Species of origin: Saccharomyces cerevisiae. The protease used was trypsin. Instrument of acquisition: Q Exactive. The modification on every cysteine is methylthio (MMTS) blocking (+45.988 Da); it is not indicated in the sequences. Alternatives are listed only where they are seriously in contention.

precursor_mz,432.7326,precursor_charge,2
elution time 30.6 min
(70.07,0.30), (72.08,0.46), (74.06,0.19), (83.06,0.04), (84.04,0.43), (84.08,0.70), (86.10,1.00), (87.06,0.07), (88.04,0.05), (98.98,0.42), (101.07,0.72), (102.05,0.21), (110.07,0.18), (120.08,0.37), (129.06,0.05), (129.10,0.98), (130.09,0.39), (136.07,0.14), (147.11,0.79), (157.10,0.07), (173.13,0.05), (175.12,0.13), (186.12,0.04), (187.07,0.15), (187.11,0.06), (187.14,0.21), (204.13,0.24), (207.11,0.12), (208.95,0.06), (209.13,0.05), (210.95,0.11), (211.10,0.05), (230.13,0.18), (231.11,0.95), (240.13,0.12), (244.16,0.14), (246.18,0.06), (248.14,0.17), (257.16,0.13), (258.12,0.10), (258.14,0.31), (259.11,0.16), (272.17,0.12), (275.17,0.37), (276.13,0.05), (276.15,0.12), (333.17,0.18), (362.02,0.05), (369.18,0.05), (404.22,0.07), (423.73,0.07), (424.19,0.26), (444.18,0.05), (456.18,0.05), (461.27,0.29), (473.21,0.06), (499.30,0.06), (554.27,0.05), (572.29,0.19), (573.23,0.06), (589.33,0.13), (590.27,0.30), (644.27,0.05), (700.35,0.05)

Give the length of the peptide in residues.
7 residues long.

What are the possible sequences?
#1 QFQSVQK | 98%

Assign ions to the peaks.
147.11 -> y1+; 275.17 -> y2+; 461.27 -> y4+; 589.33 -> y5+; 276.13 -> b2+; 129.10 -> y1-H2O+; 130.09 -> y1-NH3+; 257.16 -> y2-H2O+; 258.14 -> y2-NH3+; 258.12 -> b2-H2O+; 259.11 -> b2-NH3+; 473.21 -> b4-H2O+; 101.07 -> a1+; 248.14 -> a2+; 423.73 -> precursor-H2O++; 72.08 -> Imm-V; 84.04 -> Imm-Q-NH3; 84.08 -> Imm-K-NH3; 120.08 -> Imm-F

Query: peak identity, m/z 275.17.
The peak at m/z 275.17 is assigned to y2+, which represents the last 2 residues (QK), charge 1+.

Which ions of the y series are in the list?
y1, y2, y4 and y5.

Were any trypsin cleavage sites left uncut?
Zero missed sites.

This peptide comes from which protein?
Prephenate dehydrogenase [NADP(+)] (TYR1, P20049), residues 411 to 417.